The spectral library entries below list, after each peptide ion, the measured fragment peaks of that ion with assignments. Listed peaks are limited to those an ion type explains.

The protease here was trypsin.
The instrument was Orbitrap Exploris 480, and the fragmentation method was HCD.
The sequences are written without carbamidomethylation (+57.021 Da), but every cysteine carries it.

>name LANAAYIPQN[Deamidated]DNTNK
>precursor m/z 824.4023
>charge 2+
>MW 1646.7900
Ion m/z      Intensity    assignment
1349.637     3            y12
1278.596     11           y11
1207.561     17           y10
1044.496     20           y9
1026.479     2            y9-H2O
931.412      100          y8
914.387      9            y8-NH3
913.401      8            y8-H2O
834.359      2            y7
817.340      2            y7-NH3
815.399      2            precursor-H2O 2+
717.396      4            b7
706.300      11           y6
700.367      6            b7-NH3
604.308      11           b6
591.274      6            y5
587.282      13           b6-NH3
576.315      3            a6
476.246      5            y4
441.246      8            b5
424.219      5            b5-NH3
420.185      5            int. NAAY
419.230      2            int. AAYI
413.249      3            a5
370.208      9            b4
353.182      2            b4-NH3
342.214      3            a4
328.161      6            int. ANAA
306.145      3            int. AAY
299.171      11           b3
257.124      11           int. ANA
186.087      6            int. AN
185.128      5            b2
158.092      2            int. AN-CO
157.133      3            a2
136.076      2            immonium Y
129.102      2            y1-H2O
Conf.: secure, 99%

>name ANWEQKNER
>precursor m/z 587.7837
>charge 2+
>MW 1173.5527
Ion m/z      Intensity    assignment
1000.450     5            b8
989.480      59           y7
972.455      8            y7-NH3
803.401      94           y6
786.379      9            y6-NH3
785.388      9            y6-H2O
674.358      72           y5
657.332      11           y5-NH3
656.346      5            y5-H2O
579.271      45           precursor-NH3 2+
578.779      9            precursor-H2O 2+
552.265      43           y8 2+
546.299      35           y4
543.752      14           y8-NH3 2+
501.205      8            b4
495.243      86           y7 2+
486.730      21           y7-NH3 2+
484.181      6            b4-NH3
418.204      30           y3
393.199      6            y6-H2O 2+
372.166      17           b3
355.139      7            b3-NH3
316.129      11           int. WE
304.161      8            y2
301.129      5            int. NW
273.134      7            int. NW-CO
186.087      37           b2
175.119      28           y1
169.061      16           b2-NH3
159.092      100          immonium W
158.092      9            a2
102.055      5            immonium E
101.071      5            immonium Q
Conf.: secure, 99%